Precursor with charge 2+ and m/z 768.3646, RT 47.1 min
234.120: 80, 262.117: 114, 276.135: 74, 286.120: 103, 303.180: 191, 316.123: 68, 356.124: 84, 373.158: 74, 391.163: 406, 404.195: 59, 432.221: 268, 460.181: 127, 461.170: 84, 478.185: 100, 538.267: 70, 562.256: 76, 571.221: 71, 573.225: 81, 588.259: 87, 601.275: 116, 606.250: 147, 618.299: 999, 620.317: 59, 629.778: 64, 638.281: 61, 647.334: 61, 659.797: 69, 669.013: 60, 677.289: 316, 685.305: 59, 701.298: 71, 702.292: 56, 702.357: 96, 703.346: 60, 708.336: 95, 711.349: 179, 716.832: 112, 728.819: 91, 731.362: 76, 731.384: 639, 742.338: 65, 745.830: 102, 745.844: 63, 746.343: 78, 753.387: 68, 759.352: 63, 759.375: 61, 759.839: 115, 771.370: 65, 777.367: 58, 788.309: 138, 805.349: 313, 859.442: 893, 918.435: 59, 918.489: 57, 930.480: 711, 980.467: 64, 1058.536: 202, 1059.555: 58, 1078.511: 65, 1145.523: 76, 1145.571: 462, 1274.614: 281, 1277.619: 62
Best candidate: NFESQAQIWEQR 99%
Modifications: none
Molecular formula: C67H98N20O22
Intensity explained: 67%
Neutral mass: 1534.715 Da
Order not shown by the fragments: Q11-R12
Ions assigned: {"y2": 303.180, "y3": 432.221, "y4": 618.299, "y5": 731.384, "y6": 859.442, "y7": 930.480, "y8": 1058.536, "y9": 1145.571, "y10": 1274.614, "y11(2+)": 711.349, "b2": 262.117, "b3": 391.163, "b5": 606.250, "b6": 677.289, "b7": 805.349, "b8": 918.435, "y4-NH3": 601.275, "b4-H2O": 460.181, "b4-NH3": 461.170, "a2": 234.120, "precursor-H2O(2+)": 759.352}

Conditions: Source species: Adineta vaga. Bdelloid rotifer Adineta vaga was exposed to X-ray radiation and its soluble proteome was compared with non-irradiated animals at several times after irradiation. The aim was to find proteins induced by ionizing radiation, such as a horizontally acquired DNA ligase. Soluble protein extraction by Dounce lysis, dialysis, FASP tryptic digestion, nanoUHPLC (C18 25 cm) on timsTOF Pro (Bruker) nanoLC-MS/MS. The sample: material: whole animal soluble protein extract. The peptides come from proteins digested with trypsin. Measurements were performed with timsTOF Pro as the instrument.